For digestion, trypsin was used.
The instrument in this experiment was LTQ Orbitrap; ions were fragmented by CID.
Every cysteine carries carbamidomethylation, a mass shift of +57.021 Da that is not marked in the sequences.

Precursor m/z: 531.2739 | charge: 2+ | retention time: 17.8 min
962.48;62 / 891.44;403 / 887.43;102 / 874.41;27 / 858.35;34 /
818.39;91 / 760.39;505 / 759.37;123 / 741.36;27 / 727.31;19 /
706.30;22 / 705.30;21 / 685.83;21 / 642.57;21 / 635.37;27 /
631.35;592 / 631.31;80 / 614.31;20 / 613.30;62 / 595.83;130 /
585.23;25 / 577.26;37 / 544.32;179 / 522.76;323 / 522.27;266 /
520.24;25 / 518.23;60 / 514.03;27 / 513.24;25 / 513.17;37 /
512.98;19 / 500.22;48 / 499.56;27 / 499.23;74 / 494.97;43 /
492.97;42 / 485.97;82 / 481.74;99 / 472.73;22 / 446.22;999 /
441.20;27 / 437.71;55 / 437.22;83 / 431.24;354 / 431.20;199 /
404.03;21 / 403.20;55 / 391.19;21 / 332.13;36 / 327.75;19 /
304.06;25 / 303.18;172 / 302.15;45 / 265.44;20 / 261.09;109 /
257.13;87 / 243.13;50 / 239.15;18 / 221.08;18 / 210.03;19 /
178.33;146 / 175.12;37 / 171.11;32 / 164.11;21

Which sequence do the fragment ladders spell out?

For the precursor at m/z 531.2739 in charge state 2+, the neutral mass is 1060.533 Da.

The y series is read from the C-terminus and starts from water plus a proton (19.018):
y1 175.12: +156.10 = R
y2 303.18: +128.06 = Q
y3 431.24: +128.06 = Q
y4 544.32: +113.08 = L/I
y5 631.35: +87.03 = S
y6 760.39: +129.04 = E
y7 891.44: +131.05 = M
y8 962.48: +71.04 = A
From: last y ion; to: whole peptide (MH+); difference: 99.06 = V

b ladder, starting at 1.007 for a proton, read from the N-terminus:
b2 171.11: +170.10 = a gap that may be A + V, or G + L/I (this step gives no order)
b3 302.15: +131.04 = M
b4 431.20: +129.05 = E
b5 518.23: +87.03 = S
b6 631.31: +113.08 = L/I
b7 759.37: +128.06 = Q
b8 887.43: +128.06 = Q
Beyond the last b ion, up to the whole peptide (MH+, less water): 156.10 = R

The matched sequence, VAMESLQQR, has a theoretical mass of 1060.534 Da. Caveat: nothing in these steps tells L from I.

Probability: 99%
What each peak is:
171.11: b2
175.12: y1
261.09: int. ME
302.15: b3
303.18: y2
332.13: int. AME
403.20: a4
431.20: b4
431.24: y3
437.22: y7-H2O^2
437.71: y7-NH3^2
446.22: y7^2
472.73: y8-H2O^2
481.74: y8^2
500.22: b5-H2O
518.23: b5
522.27: prec-H2O^2
522.76: prec-NH3^2
544.32: y4
613.30: b6-H2O
631.31: b6
631.35: y5
741.36: b7-H2O
759.37: b7
760.39: y6
874.41: y7-NH3
887.43: b8
891.44: y7
962.48: y8